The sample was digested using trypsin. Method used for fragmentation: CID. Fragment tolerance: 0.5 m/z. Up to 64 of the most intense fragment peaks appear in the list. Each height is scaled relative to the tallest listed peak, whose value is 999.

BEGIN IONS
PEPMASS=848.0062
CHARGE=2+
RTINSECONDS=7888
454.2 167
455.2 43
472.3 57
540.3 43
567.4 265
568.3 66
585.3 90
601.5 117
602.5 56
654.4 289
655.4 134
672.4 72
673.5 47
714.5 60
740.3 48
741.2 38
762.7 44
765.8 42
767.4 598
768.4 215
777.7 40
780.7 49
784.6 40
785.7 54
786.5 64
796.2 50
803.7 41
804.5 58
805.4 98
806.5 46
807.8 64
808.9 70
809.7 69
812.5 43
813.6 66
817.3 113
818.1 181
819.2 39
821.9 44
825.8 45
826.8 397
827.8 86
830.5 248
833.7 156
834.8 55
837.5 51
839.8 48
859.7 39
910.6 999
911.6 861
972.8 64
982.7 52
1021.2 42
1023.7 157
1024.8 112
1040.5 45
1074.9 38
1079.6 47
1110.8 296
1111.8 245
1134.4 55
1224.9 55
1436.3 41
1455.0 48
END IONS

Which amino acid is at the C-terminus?
It is lysine (K).

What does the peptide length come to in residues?
Number of residues: 17.

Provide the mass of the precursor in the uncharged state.
Multiplying (m/z − 1.00728) by 2 gives a neutral mass of 1693.998 Da.

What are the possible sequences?
1. (+57.02)-IAETLSIPVIGIGAGVK, 0.85

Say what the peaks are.
454.2: b(4)-H2O
455.2: b(4)-H2O 13C
472.3: b(4)
567.4: b(5)-H2O
568.3: b(5)-H2O 13C
585.3: b(5)
601.5: y(7)
602.5: y(7) 13C
654.4: b(6)-H2O
655.4: b(6)-H2O 13C
672.4: b(6)
714.5: y(8)
767.4: b(7)-H2O
768.4: b(7)-H2O 13C
813.6: y(9)
910.6: y(10)
1023.7: y(11)
1024.8: y(11) 13C
1110.8: y(12)
1111.8: y(12) 13C